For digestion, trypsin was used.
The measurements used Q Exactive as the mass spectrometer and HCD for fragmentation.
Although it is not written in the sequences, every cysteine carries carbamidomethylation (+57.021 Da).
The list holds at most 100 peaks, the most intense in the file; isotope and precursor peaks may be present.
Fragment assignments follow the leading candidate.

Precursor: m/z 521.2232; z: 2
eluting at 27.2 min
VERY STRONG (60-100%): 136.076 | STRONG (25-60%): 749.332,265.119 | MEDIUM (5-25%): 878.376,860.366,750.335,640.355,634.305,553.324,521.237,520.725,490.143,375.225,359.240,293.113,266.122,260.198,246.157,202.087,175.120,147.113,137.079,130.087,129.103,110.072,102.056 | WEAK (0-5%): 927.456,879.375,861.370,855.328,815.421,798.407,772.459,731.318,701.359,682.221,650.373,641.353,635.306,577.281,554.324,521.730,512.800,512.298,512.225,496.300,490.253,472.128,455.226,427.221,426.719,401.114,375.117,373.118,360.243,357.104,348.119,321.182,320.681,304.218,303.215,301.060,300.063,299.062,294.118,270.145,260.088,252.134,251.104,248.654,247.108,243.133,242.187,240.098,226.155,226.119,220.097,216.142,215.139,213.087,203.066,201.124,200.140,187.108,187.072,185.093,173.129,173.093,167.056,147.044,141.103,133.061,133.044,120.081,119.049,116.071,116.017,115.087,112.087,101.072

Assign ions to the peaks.
y1 +K: 147.113
y2 +L: 260.198
y3 +D: 375.225
y4 +D: 490.253
y5 +S: 577.281
y6 +G: 634.305
y7 +D: 749.332
y8 +E: 878.376
b2 +YE: 293.113
y1-H2O: 129.103
y1-NH3: 130.087
y2-H2O: 242.187
y7-H2O: 731.318
y8-H2O: 860.366
a2: 265.119
internal SD: 203.066
internal DGS: 260.088
internal DGSD: 375.117
imm E: 102.056
imm Y: 136.076
imm Y isotope: 137.079
a2 isotope: 266.122
b2 isotope: 294.118
y6 isotope: 635.306
y7 isotope: 750.335
y8-H2O isotope: 861.370
y8 isotope: 879.375

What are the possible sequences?
YEDGSDDLK (99%)

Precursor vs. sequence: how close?
Computed m/z 521.2222, giving +1.9 ppm error.

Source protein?
Drebrin (DBN1, Q16643), residues 34 to 42.